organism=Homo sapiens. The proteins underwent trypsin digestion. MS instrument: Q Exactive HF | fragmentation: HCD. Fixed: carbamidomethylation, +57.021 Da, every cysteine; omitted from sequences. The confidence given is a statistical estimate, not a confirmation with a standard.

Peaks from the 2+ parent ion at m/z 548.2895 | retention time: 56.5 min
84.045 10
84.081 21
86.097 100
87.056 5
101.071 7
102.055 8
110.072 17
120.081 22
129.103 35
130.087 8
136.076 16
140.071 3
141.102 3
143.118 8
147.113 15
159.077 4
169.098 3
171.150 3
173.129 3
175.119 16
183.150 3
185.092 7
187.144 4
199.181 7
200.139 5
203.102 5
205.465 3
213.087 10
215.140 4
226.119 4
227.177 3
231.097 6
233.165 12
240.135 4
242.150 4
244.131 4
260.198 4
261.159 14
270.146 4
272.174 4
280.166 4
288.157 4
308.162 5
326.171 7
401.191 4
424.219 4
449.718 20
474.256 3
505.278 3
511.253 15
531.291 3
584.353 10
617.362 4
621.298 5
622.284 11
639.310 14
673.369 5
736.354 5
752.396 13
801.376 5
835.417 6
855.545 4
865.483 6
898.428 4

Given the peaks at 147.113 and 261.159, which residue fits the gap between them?
A residue mass of 114.043, that of asparagine (N), matches the observed gap of 114.046.

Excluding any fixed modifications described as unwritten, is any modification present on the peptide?
The answer is no.

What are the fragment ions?
147.113	y1 +K
261.159	y2 +N
424.219	y3 +Y
511.253	y4 +S
639.310	y5 +Q
752.396	y6 +L
865.483	y7 +L
231.097	b2 +ET
835.417	b7
129.103	y1-H2O
130.087	y1-NH3
244.131	y2-NH3
621.298	y5-H2O
622.284	y5-NH3
213.087	b2-H2O
326.171	b3-H2O
102.055	a1
203.102	a2
187.144	internal TL-CO
199.181	internal LL-CO
215.140	internal TL
227.177	internal LL
242.150	internal LQ
84.045	imm(E-H2O)
84.081	imm(K-NH3)
86.097	imm(L/I)
87.056	imm(N)
101.071	imm(Q)
136.076	imm(Y)

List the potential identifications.
ETLLQSYNK
Certainty: 99%
Also possible: none

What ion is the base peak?
m/z 86.097 is labelled imm(L/I), which refers to the immonium ion of leucine or isoleucine.

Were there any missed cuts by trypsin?
Zero missed sites.